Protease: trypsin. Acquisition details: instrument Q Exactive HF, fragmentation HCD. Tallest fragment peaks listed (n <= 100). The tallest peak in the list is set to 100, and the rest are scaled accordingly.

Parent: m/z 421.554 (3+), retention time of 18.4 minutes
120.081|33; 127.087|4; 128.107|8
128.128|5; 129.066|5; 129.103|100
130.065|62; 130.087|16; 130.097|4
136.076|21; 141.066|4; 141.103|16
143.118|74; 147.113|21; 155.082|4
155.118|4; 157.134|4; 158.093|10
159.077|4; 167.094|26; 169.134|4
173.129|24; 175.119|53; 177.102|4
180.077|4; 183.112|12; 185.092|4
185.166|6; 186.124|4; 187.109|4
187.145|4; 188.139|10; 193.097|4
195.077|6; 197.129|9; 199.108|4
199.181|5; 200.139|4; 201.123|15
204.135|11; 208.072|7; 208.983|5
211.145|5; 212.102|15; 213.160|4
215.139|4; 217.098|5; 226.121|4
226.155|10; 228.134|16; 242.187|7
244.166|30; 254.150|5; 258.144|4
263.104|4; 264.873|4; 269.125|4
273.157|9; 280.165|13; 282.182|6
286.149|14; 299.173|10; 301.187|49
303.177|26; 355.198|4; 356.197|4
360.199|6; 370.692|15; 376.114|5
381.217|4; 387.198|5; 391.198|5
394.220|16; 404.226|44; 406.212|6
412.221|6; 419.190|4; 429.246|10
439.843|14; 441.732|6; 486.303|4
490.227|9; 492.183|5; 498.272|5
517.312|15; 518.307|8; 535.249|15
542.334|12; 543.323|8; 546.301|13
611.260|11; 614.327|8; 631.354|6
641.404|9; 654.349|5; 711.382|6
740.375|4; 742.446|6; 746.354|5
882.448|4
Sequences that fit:
- [Carbamidomethyl]-SKFDPNLTQR, probability 0.35
- SKFD[Carbamidomethyl]PNLTQR, probability 0.25
- SK[Carbamidomethyl]FDPNLTQR, probability 0.10
- something else, probability 0.30
The doubt is over which residue is modified.
Neutral mass: 1261.640 Da
Peak assignments under the best match: 175.119 -> y1; 303.177 -> y2; 404.226 -> y3; 517.312 -> y4; 631.354 -> y5; 273.157 -> b2; 535.249 -> b4; 746.354 -> b6; 158.093 -> y1-NH3; 286.149 -> y2-NH3; 387.198 -> y3-NH3; 614.327 -> y5-NH3; 711.382 -> y6-NH3; 356.197 -> y6-NH3++; 391.198 -> internal-KFD; 120.081 -> imm F